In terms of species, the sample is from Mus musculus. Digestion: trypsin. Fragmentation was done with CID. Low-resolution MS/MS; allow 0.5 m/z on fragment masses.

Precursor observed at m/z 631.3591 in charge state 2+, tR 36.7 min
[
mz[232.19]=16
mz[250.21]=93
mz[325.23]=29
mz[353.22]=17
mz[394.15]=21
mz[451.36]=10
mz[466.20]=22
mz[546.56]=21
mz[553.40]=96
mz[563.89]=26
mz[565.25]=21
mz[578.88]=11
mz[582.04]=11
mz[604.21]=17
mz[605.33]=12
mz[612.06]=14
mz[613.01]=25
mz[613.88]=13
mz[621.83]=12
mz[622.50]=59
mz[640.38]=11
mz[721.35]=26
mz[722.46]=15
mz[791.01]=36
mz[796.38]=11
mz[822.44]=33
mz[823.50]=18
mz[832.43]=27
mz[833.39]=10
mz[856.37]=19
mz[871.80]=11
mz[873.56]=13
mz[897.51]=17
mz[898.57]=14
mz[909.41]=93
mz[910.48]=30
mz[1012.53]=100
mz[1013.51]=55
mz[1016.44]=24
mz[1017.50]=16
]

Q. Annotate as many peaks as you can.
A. 250.21 (y2 +PK[Label:13C(6)]), 466.20 (y4 +TD), 565.25 (y5 +V), 721.35 (y7 +VG), 822.44 (y8 +T), 909.41 (y9 +S), 553.40 (y11++ +PV), 582.04 (y12++ +G), 353.22 (b4), 640.38 (b7 +STV), 796.38 (b9 +GV), 897.51 (b10 +T), 1012.53 (b11 +D), 232.19 (y2-H2O), 325.23 (a4), 622.50 (precursor-H2O++), 722.46 (y7 M+1), 823.50 (y8 M+1), 910.48 (y9 M+1), 1013.51 (b11 M+1)

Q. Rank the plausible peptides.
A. VGPVSTVGVTDPK[Label:13C(6)] - 0.99